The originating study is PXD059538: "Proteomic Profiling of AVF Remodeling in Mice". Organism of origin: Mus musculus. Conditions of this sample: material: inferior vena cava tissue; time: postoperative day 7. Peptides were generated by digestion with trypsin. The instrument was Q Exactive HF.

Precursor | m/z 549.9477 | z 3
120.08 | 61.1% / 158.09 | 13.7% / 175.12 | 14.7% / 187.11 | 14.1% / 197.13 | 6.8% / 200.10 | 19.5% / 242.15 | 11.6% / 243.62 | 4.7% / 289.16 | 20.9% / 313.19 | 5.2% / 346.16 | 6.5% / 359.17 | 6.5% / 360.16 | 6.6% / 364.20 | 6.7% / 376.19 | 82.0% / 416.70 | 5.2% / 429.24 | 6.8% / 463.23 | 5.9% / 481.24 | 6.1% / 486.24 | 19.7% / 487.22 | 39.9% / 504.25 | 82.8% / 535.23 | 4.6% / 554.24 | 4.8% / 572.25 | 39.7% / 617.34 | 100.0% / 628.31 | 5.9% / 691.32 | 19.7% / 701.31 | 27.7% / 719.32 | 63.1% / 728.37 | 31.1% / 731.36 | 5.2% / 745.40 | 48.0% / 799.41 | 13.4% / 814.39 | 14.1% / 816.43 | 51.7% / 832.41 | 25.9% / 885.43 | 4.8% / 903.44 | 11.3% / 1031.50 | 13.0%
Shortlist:
1. TPVGGC(+57.02)FLAQLQSGGR 98%
Mods: carbamidomethylation on C6; Formula: C70H114N22O22S; Error: +0.8 ppm; Bonds covered: 9 of 15; Species: Mus musculus; Stretches of unproven order: T1-C6
Peak identities:
617.34 → y6+
504.25 → y5+
376.19 → y4+
719.32 → b7+
120.08 → Imm-F
816.43 → y8+
745.40 → y7+
487.22 → y5-NH3+
572.25 → b6+
728.37 → y7-NH3+
701.31 → b7-H2O+
832.41 → b8+
289.16 → y3+
486.24 → y5-H2O+
691.32 → a7+
200.10 → internal AQ
175.12 → y1+
814.39 → b8-H2O+
158.09 → y1-NH3+
799.41 → y8-NH3+
1031.50 → b10+
242.15 → internal QL
903.44 → b9+
197.13 → internal PV
364.20 → y7-H2O++
359.17 → y4-NH3+
313.19 → internal LAQ
885.43 → b9-H2O+
554.24 → b6-H2O+
243.62 → y5-H2O++